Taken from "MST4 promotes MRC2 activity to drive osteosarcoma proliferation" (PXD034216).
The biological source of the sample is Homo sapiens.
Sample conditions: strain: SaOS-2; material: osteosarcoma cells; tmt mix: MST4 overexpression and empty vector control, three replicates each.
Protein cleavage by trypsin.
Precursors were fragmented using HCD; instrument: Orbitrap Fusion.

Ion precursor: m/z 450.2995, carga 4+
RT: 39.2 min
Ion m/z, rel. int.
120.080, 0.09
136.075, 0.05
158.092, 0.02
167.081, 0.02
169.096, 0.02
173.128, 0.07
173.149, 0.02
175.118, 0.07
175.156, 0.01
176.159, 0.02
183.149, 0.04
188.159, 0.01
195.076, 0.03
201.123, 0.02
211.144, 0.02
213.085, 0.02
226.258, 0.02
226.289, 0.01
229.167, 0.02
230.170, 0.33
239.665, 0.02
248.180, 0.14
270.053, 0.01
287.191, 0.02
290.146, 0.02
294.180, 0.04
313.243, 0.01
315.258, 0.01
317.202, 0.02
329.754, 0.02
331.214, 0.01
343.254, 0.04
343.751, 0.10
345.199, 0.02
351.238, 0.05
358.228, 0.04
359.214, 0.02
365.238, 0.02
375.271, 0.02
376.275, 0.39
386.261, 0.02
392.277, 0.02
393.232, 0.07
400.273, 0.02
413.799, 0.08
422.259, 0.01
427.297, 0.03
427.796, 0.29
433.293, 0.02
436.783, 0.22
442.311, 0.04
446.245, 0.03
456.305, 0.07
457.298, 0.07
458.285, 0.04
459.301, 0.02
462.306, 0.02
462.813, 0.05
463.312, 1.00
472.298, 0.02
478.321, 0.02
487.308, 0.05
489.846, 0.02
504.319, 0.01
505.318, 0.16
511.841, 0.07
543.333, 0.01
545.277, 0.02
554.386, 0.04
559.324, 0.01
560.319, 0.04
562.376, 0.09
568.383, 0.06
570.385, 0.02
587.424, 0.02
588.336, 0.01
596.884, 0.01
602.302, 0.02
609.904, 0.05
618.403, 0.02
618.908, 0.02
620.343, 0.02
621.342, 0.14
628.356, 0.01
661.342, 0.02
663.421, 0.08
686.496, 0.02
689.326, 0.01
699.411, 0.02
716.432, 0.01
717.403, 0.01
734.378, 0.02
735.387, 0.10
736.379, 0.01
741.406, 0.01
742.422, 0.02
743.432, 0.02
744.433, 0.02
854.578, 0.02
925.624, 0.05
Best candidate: [+229.1629]-K[+229.1629]VPAAPITVSK[+229.1629] (99%)
Theoretical neutral mass: 1797.1696 Da; Bonds covered: 10 of 10; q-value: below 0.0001; Organism: Homo sapiens; Neutral mass: 1797.169 Da; Order not fixed by the main ion series: none
Interpreted peaks: y1 at 376.275, y2 at 463.312, y3 at 562.376, y4 at 663.421, b1 at 587.424, b2 at 686.496, b2++ at 343.751, b3++ at 392.277, b4 at 854.578, b4++ at 427.796, b5 at 925.624, b6++ at 511.841, b7++ at 568.383, b8++ at 618.908, b8-H2O++ at 609.904, internal-PA at 169.096, internal-TV-CO at 173.128, internal-PI-CO at 183.149, internal-TV at 201.123, internal-PI at 211.144, whole tag at 230.170